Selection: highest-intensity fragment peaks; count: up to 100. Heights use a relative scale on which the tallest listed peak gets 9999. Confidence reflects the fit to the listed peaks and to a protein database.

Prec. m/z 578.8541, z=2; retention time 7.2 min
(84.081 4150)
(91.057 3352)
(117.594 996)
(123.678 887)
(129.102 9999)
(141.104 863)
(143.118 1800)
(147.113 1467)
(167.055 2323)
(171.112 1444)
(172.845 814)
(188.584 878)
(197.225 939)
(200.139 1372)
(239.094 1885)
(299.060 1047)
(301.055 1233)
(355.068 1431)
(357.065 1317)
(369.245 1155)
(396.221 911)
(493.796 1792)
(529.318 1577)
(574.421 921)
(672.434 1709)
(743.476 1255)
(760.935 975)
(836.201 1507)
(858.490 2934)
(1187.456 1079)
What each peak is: 147.113 y(1), 672.434 y(6), 743.476 y(7), 858.490 y(8), 493.796 y(9)²⁺, 529.318 y(10)²⁺, 171.112 b(2), 129.102 y(1)-H2O, 396.221 b(4)-H2O, 143.118 a(2), 84.081 immonium K-NH3
Best candidate: VAKDAILGNKK
Confidence: 99%
Elemental formula: C51H93N15O15
Theoretical neutral mass: 1155.6976 Da
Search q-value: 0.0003
Protein match: Viral histone-like protein (hupB, A0A0K2GIF8)
Location: 86-96
Organism: Nitrospira moscoviensis
Observed mass: 1155.694 Da
Order taken from the database: I6-K10

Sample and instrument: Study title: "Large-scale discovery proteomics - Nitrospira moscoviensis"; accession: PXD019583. The biological material was derived from Nitrospira moscoviensis. The digest was prepared with trypsin. Measured on Q Exactive.